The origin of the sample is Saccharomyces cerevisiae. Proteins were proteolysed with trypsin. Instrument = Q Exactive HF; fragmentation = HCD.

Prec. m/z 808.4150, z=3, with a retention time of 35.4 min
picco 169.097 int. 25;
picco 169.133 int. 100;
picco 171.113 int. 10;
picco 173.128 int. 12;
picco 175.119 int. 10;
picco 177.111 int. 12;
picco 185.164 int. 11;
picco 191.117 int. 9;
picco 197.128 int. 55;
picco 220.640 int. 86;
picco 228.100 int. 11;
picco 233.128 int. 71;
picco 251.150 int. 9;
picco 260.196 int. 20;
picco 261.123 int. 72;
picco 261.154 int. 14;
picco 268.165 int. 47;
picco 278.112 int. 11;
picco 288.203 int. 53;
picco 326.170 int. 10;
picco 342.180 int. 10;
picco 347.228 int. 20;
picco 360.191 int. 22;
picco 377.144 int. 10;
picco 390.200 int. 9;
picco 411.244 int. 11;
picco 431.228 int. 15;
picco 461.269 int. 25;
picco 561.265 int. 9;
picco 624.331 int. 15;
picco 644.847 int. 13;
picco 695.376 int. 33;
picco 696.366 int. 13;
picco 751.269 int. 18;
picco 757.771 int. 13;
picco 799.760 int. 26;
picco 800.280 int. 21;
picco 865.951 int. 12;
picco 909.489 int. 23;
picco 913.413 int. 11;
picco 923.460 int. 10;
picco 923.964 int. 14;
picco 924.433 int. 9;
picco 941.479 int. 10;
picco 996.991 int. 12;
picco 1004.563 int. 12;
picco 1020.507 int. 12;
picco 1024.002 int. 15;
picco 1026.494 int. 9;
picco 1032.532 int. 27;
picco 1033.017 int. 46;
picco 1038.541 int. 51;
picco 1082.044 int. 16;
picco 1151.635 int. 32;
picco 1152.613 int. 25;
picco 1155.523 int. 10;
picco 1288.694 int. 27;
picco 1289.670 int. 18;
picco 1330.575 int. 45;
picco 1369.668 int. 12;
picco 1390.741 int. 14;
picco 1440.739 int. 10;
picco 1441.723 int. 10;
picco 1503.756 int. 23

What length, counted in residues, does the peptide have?
Residues: 21.

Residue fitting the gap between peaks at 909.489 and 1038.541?
Subtraction gives 129.052, which matches the residue mass of glutamate (E) (129.043).

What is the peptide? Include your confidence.
  YPVAFDNINTHIETLAYNSLK - 99%

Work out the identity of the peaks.
a2 233.128 | y2 260.196 | b2 261.123 | int PVA 268.165 | b3-H2O 342.180 | y3 347.228 | b3 360.191 | int FDN 377.144 | b4 431.228 | y4 461.269 | y5 624.331 | y11++ 644.847 | y6 695.376 | y15++ 865.951 | y8 909.489 | y16++ 923.460 | y16++ M+1 923.964 | y17++ 996.991 | y18-NH3++ 1024.002 | y18++ 1032.532 | y9 1038.541 | y19++ 1082.044 | y10 1151.635 | y11 1288.694 | y13 1503.756

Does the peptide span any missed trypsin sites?
It has none.

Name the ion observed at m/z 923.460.
Ion: y16++. m/z: 923.460. Corresponds to the last 16 residues (DNINTHIETLAYNSLK), charge 2+.

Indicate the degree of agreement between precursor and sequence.
With a calculated m/z of 808.4129, the error comes to +2.6 ppm.

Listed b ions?
b2, b3 and b4.